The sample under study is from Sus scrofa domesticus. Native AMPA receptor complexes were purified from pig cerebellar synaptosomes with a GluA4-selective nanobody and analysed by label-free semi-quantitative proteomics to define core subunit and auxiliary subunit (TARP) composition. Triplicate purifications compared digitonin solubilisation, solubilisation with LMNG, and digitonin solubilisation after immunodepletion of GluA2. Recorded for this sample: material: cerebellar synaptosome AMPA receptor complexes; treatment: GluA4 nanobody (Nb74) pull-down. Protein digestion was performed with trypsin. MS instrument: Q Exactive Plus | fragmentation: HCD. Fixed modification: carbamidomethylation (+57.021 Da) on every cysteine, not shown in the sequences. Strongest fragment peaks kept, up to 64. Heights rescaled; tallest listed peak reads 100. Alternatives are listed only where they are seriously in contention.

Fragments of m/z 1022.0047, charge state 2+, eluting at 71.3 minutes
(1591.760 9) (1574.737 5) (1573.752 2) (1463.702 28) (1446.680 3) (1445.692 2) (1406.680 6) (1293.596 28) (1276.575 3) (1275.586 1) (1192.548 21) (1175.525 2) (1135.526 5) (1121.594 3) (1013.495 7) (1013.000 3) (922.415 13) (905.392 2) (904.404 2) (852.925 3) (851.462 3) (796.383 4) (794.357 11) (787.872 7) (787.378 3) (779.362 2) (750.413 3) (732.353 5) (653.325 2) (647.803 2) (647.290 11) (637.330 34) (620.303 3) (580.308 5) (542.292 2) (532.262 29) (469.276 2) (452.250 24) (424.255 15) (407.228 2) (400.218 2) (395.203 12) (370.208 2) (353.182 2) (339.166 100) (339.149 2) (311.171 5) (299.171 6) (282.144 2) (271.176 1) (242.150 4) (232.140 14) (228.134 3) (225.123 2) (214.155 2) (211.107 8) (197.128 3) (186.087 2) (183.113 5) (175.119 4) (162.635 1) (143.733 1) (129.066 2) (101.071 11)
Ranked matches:
- (pyro)-QVQIQGLTGNVQFDHYGR | 99%
PTMs: cyclisation to pyroglutamate on the N-terminus | Chemical formula: C90H135N27O28 | Mass error: -1.0 ppm | Intensity explained: 95% | Precursor neutral mass: 2041.995 Da | Order not shown by the fragments: Q1-V2, N10-V11
Annotation: 101.071 is immonium Q; 175.119 is y1; 183.113 is a2; 186.087 is internal-QG; 211.107 is b2; 214.155 is internal-QI-CO; 228.134 is internal-VQ; 232.140 is y2; 242.150 is internal-QI; 299.171 is internal-IQG; 311.171 is a3; 339.166 is b3; 370.208 is internal-QIQ; 395.203 is y3; 400.218 is internal-QGLT; 424.255 is a4; 452.250 is b4; 469.276 is internal-VQIQ; 532.262 is y4; 580.308 is b5; 620.303 is b6-NH3; 637.330 is b6; 647.290 is y5; 732.353 is y13^2; 750.413 is b7; 787.378 is y14-H2O^2; 787.872 is y14-NH3^2; 794.357 is y6; 796.383 is y14^2; 851.462 is b8; 852.925 is y15^2; 904.404 is y7-H2O; 905.392 is y7-NH3; 922.415 is y7; 1013.000 is prec-H2O^2; 1013.495 is prec-NH3^2; 1121.594 is b11; 1135.526 is y9; 1175.525 is y10-NH3; 1192.548 is y10; 1275.586 is y11-H2O; 1276.575 is y11-NH3; 1293.596 is y11; 1406.680 is y12; 1445.692 is y13-H2O; 1446.680 is y13-NH3; 1463.702 is y13; 1573.752 is y14-H2O; 1574.737 is y14-NH3; 1591.760 is y14